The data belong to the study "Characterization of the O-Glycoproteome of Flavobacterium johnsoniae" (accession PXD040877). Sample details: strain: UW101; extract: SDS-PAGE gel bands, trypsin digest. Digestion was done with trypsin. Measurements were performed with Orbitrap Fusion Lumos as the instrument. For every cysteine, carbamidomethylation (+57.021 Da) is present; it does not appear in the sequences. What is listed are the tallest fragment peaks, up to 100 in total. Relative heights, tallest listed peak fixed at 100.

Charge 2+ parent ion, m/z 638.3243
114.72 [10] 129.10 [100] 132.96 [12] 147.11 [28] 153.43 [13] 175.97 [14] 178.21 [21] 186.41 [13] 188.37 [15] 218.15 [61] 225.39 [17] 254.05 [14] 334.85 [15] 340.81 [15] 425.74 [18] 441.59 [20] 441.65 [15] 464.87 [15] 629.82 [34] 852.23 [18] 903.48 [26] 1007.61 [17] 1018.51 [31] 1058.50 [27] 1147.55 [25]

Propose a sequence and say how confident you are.
KEDAEKELDAK (confident, 99%)

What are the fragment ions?
y1 at 147.11; y2 at 218.15; y8 at 903.48; y9 at 1018.51; y10 at 1147.55; b9 at 1058.50; y1-H2O at 129.10; precursor-NH3^2+ at 629.82